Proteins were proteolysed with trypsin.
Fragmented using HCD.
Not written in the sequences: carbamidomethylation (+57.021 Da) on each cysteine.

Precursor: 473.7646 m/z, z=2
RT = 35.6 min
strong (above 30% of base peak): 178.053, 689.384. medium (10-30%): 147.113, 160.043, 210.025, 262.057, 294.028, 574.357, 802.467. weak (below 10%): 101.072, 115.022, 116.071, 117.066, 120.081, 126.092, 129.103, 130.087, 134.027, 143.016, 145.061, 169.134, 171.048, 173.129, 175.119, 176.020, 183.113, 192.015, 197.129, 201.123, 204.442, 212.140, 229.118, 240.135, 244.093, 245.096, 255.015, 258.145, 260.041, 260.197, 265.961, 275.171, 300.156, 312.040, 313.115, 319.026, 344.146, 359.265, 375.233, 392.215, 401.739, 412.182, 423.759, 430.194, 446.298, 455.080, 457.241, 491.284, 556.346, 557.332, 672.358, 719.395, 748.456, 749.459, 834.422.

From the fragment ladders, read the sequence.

The 2+ precursor at m/z 473.7646 corresponds to a neutral mass of 945.515 Da.

y ladder from the C-terminus, baseline water + proton = 19.018:
y1 147.113: +128.095 = K
y2 260.197: +113.084 = L/I
y3 359.265: +99.068 = V
y4 446.298: +87.033 = S
y5 574.357: +128.059 = Q
y6 689.384: +115.027 = D
y7 802.467: +113.083 = L/I
Gap from the last y ion to MH+: 144.05 = possibly G + S

b series, reading in from the N-terminus, initial value a proton (1.007):
b2 145.061: +144.054 = possibly G + S
b3 258.145: +113.084 = L/I

Combined: (144.054 Da)LDQSVLK. These steps give only the mass of each gap. Any L could be I.

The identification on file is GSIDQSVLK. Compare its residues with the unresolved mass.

- GS: calculated 144.053, observed 144.054
Its calculated mass is 945.513 Da, and the precursor gives 945.515.

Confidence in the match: almost certain, 99%
Peak labels:
101.072  Q immonium
117.066  a2
129.103  y1-H2O
130.087  y1-NH3
145.061  b2
147.113  y1
240.135  b3-H2O
258.145  b3
260.197  y2
359.265  y3
401.739  y7(2+)
430.194  int. DQSV
446.298  y4
556.346  y5-H2O
557.332  y5-NH3
574.357  y5
672.358  y6-NH3
689.384  y6
802.467  y7